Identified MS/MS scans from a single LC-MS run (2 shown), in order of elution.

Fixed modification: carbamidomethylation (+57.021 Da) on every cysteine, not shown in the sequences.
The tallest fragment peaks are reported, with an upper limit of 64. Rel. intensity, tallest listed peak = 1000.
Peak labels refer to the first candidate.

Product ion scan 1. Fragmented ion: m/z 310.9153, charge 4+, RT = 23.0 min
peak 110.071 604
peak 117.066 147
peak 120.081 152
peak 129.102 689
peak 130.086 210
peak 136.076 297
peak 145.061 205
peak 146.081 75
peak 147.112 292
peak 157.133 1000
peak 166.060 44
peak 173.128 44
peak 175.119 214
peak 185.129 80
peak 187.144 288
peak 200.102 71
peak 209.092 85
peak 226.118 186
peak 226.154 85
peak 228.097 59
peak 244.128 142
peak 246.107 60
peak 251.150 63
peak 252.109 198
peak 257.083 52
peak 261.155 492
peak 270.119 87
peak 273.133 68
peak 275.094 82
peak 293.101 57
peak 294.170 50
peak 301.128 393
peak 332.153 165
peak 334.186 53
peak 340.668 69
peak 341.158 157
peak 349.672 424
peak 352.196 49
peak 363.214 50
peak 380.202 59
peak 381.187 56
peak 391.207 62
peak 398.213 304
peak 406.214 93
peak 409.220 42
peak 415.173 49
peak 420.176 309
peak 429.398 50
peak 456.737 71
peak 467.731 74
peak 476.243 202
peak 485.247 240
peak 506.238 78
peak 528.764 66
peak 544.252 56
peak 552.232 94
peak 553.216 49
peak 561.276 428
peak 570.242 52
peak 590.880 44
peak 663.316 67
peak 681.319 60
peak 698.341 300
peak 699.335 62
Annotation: 147.112: y1 +K; 261.155: y2 +N; 398.213: y3 +H; 561.276: y4 +Y; 698.341: y5 +H; 349.672: y5^2; 406.214: y6^2 +I; 456.737: y7^2 +T; 485.247: y8^2 +G; 528.764: y9^2 +S; 185.129: b2 +AL; 129.102: y1-18; 130.086: y1-17; 244.128: y2-17; 380.202: y3-18; 381.187: y3-17; 544.252: y4-17; 341.158: y5-17^2; 476.243: y8-18^2; 157.133: a2; 117.066: internal-SG-28; 145.061: internal-SG; 228.097: internal-SGT-18; 246.107: internal-SGT; 251.150: internal-IH; 252.109: internal-HN; 273.133: internal-HY-28; 301.128: internal-HY; 334.186: internal-TIH-18; 352.196: internal-TIH; 409.220: internal-GTIH; 415.173: internal-YHN; 552.232: internal-HYHN; 110.071: immonium H; 136.076: immonium Y
Proposed sequence: ALSGTIHYHNK (confident)
Formula: C55H85N17O16
Matched intensity: 74%
Cleavages seen: 9 of 10
Protein's organism: Homo sapiens

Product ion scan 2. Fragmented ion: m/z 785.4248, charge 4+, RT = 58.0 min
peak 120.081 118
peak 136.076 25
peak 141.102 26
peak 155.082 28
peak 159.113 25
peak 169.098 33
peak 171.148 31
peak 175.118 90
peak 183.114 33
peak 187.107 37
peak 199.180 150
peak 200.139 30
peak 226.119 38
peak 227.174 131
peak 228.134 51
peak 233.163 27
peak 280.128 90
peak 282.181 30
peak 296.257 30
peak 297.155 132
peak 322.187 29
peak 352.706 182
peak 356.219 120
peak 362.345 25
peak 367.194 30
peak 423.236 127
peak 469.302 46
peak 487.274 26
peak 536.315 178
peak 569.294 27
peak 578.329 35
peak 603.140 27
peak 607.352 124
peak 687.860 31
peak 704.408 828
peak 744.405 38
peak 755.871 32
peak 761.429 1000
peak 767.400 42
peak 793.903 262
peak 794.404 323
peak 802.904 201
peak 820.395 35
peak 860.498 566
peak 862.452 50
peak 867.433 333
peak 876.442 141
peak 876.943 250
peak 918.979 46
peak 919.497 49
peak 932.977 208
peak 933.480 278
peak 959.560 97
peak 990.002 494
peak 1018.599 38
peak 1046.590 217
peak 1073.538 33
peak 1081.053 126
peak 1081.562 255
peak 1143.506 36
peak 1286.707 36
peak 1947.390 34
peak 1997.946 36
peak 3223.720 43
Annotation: 175.118: y1 +R; 322.187: y2 +F; 423.236: y3 +T; 536.315: y4 +L; 607.352: y5 +A; 704.408: y6 +P; 352.706: y6^2; 761.429: y7 +G; 860.498: y8 +V; 959.560: y9 +V; 1046.590: y10 +S; 227.174: b2 +LL; 356.219: b3 +E; 469.302: b4 +I; 1018.599: b9; 578.329: b10^2 +H; 1286.707: b11 +M; 802.904: b15^2; 876.442: b16^2 +F; 932.977: b17^2 +I; 990.002: b18^2 +N; 744.405: y7-17; 793.903: b15-18^2; 867.433: b16-18^2; 1081.053: b20-18^2; 1081.562: b20-17^2; 199.180: a2; 141.102: internal-PA-28; 155.082: internal-GP; 159.113: internal-SV-28; 169.098: internal-PA; 187.107: internal-SV; 200.139: internal-IN-28; 226.119: internal-GPA; 228.134: internal-IN; 282.181: internal-PAL; 120.081: immonium F; 794.404: b15-18^2 isotope; 876.943: b16^2 isotope; 933.480: b17^2 isotope
Proposed sequence: LLEILAEHVHMSSGSFINISVVGPALTFR isolated at M+1 (fairly confident)
Formula: C143H229N37O40S
Matched intensity: 88%
Cleavages seen: 20 of 28
Protein's organism: Homo sapiens

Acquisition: The sample derives from Homo sapiens. The protease used was trypsin. Peptide fragmentation: HCD.